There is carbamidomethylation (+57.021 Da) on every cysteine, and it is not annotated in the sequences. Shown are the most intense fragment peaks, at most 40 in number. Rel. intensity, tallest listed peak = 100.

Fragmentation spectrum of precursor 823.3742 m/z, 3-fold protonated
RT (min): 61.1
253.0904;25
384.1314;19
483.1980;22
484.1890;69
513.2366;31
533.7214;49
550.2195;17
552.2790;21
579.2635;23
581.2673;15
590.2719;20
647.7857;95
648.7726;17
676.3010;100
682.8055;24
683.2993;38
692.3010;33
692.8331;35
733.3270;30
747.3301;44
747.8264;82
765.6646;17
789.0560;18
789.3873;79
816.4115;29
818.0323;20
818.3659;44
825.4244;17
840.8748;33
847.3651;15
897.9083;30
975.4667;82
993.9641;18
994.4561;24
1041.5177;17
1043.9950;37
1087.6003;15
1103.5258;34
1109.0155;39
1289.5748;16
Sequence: DHMVTMHDVLDAQWLYDNHK
Est. probability: 0.99
Monoisotopic mass: 2467.1049 Da
Precursor mass error: -1.7 ppm
Intensity explained: 57%
Bonds covered: 12 of 19
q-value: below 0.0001
Source protein: H/ACA ribonucleoprotein complex subunit DKC1 (DKC1, O60832)
Species: Homo sapiens
Measured neutral mass: 2467.101 Da
Residues whose order the peaks leave open: D1-H2, T5-D8, D17-K20
Matched peaks: {"b2+": 253.0904, "b3+": 384.1314, "b4+": 483.1980, "b8++": 484.1890, "y4+": 513.2366, "b9++": 533.7214, "y9-NH3++": 579.2635, "b10-H2O++": 581.2673, "b10++": 590.2719, "b11++": 647.7857, "y5+": 676.3010, "b12++": 683.2993, "y11-H2O++": 692.8331, "b13++": 747.3301, "y6+": 789.3873, "y7+": 975.4667, "y8+": 1103.5258, "y10+": 1289.5748}

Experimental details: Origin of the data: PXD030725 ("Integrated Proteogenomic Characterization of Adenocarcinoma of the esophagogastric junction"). The sample is from Homo sapiens. Tissue ground under liquid nitrogen, lysed, TCA precipitated, trypsin digested; phosphopeptides enriched by IMAC; nanoElute reversed-phase gradient, timsTOF Pro in PASEF mode. Experimental condition: material: esophagogastric junction tissue. The digestion used trypsin.